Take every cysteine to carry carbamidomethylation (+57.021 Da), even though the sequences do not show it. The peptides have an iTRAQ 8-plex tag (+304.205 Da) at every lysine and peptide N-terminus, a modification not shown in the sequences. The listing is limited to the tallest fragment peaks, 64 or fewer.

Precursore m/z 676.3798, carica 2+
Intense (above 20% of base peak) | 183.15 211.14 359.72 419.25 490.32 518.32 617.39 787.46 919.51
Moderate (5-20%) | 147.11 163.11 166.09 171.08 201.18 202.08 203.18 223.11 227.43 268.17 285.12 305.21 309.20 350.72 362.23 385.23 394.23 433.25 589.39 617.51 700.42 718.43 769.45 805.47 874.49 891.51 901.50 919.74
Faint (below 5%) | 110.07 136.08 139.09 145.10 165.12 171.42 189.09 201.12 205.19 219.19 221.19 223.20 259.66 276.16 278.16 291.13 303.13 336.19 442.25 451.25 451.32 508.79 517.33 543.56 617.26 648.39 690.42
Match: GGVVTSNPLGF - 0.99
Elemental formula: C54[13C]7H98N15[15N]O18
Precursor mass error: +0.0 ppm
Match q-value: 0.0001
Source protein: Very long-chain specific acyl-CoA dehydrogenase, mitochondrial (ACADVL, A0A452G2D9)
Observed mass: 1350.745 Da
Order taken from the database: none
Peaks accounted for: 166.09 = y1; 171.08 = TS-H2O internal; 183.15 = PL-CO internal; 189.09 = TS internal; 201.12 = VT internal; 202.08 = SN internal; 211.14 = PL internal; 223.11 = y2; 285.12 = TSN-H2O internal; 303.13 = TSN internal; 305.21 = intact tag; 336.19 = y3; 362.23 = b1; 419.25 = b2; 433.25 = y4; 490.32 = a3; 518.32 = b3; 589.39 = a4; 617.39 = b4; 700.42 = b5-H2O; 718.43 = b5; 787.46 = b6-H2O; 805.47 = b6; 891.51 = a7; 901.50 = b7-H2O; 919.51 = b7

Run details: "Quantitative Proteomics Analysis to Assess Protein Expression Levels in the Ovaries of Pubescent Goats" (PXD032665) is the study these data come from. Species sampled: Capra hircus. The sample: strain: Anhui white goat; material: ovary; itraq mix: prepubertal and pubertal ovaries. The peptides come from proteins digested with trypsin. Which instrument? Q Exactive HF.